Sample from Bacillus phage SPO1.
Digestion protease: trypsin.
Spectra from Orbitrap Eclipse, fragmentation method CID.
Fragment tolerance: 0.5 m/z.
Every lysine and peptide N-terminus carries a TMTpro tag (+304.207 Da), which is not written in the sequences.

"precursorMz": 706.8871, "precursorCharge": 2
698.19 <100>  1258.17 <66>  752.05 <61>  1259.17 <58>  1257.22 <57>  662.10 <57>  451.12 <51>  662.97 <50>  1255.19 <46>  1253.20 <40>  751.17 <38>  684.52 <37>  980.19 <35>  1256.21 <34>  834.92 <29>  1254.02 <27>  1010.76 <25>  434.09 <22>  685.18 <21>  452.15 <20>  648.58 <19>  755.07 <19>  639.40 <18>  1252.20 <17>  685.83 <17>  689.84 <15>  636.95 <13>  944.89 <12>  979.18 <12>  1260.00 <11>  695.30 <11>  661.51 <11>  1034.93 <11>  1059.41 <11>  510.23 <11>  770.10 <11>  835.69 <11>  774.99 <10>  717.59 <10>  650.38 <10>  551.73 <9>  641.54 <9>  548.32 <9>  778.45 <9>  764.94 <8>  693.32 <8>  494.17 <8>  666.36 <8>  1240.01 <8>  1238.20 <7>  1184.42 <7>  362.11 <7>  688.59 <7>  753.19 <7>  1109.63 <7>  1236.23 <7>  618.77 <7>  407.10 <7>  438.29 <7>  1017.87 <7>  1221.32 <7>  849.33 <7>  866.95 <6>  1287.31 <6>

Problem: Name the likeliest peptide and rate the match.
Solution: EIDLTSAFGR, probability 90%

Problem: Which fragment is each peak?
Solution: 362.11 (y3-NH3) | 434.09 (b1) | 662.10 (b3) | 698.19 (parent-H2O^2) | 751.17 (y7) | 849.33 (y8-NH3) | 979.18 (y9)

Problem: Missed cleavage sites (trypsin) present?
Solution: None present.

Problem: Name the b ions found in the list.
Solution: b1 and b3.